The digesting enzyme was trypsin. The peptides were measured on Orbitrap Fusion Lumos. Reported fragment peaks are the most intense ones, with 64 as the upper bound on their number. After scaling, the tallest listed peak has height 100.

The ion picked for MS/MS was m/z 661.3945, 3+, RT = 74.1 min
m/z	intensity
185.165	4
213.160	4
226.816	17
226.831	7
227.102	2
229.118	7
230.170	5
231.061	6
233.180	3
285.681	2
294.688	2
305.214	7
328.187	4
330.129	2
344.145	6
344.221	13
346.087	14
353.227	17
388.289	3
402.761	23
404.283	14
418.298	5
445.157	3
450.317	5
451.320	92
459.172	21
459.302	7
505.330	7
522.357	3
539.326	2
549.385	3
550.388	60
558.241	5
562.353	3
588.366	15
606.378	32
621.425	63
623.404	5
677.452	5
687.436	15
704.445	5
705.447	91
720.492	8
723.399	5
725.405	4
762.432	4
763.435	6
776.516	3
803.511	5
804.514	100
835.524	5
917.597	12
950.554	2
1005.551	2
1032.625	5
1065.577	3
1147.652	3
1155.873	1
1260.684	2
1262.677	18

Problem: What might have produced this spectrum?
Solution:
1) (tmtpro)-VTTVVIDDDVAVK(tmtpro) [99%]

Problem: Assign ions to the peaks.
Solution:
- 451.320: y1+
- 550.388: y2+
- 621.425: y3+
- 720.492: y4+
- 835.524: y5+
- 950.554: y6+
- 1065.577: y7+
- 404.283: b1+
- 505.330: b2+
- 606.378: b3+
- 705.447: b4+
- 804.514: b5+
- 917.597: b6+
- 1032.625: b7+
- 1147.652: b8+
- 1262.677: b9+
- 588.366: b3-H2O+
- 687.436: b4-H2O+
- 677.452: a4+
- 776.516: a5+
- 185.165: int(VI-CO)
- 213.160: int(VI)
- 229.118: int(ID)
- 231.061: int(DD)
- 328.187: int(VID)
- 330.129: int(DDV)
- 344.145: int(IDD)
- 346.087: int(DDD)
- 445.157: int(DDDV)
- 459.172: int(IDDD)
- 305.214: tag ion

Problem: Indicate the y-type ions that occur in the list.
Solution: y1, y2, y3, y4, y5, y6 and y7.

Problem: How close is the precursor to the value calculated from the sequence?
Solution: Error in ppm: +1.2 (calculated m/z 661.3937).

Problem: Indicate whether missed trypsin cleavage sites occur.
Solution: None.

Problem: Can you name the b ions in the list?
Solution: b1, b2, b3, b4, b5, b6, b7, b8 and b9.